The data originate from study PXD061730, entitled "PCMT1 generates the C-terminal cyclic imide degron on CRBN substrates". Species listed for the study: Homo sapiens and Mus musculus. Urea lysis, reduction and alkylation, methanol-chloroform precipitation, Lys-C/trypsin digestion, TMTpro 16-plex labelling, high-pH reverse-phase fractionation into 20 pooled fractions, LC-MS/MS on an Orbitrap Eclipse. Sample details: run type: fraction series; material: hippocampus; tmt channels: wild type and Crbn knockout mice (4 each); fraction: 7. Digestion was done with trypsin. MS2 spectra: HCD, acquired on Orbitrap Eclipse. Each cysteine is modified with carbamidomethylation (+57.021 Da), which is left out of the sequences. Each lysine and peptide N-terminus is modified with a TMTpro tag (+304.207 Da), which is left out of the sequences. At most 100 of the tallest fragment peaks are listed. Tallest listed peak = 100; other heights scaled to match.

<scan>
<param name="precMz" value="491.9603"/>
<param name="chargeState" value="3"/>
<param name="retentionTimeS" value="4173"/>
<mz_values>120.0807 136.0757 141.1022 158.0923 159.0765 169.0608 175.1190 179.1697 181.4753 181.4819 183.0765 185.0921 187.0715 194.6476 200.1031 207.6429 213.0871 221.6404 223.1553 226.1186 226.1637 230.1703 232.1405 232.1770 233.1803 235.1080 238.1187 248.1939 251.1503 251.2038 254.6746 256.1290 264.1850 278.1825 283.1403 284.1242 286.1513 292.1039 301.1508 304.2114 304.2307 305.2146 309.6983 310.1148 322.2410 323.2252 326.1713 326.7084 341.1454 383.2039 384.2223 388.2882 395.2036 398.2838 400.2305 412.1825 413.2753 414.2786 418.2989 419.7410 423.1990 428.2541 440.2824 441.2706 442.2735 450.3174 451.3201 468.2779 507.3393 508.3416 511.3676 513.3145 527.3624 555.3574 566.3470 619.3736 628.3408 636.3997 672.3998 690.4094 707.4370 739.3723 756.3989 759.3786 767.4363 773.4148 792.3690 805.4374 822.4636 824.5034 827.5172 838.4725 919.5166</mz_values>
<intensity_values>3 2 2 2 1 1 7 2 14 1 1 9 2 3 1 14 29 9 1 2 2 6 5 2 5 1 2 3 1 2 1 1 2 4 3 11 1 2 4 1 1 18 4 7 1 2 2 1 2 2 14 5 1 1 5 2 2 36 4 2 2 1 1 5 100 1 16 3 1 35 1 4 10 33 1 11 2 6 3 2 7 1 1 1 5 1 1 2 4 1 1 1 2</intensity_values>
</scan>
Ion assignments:
451.3201 → y1 +K
226.1637 → y1++
508.3416 → y2 +G
254.6746 → y2++
636.3997 → y3 +Q
707.4370 → y4 +A
822.4636 → y5 +D
919.5166 → y6 +P
442.2735 → b1 +H
221.6404 → b1++
555.3574 → b2 +L
278.1825 → b2++
326.7084 → b3++ +P
767.4363 → b4 +D
384.2223 → b4++
838.4725 → b5 +A
419.7410 → b5++
619.3736 → y3-NH3
690.4094 → y4-NH3
805.4374 → y5-NH3
414.2786 → a1
527.3624 → a2
159.0765 → internal-DA-CO
185.0921 → internal-PD-CO
187.0715 → internal-DA
200.1031 → internal-AQ
213.0871 → internal-PD
284.1242 → internal-PDA
326.1713 → internal-LPD
412.1825 → internal-PDAQ
305.2146 → tag ion
Call: HLPDAQGK
Probability: 99%
Modified residues: only the fixed ones
Precursor error: -0.4 ppm
Matched intensity: 69%
Cleavages seen: 7 of 7
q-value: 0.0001
Precursor neutral mass: 1472.859 Da
Order taken from the database: none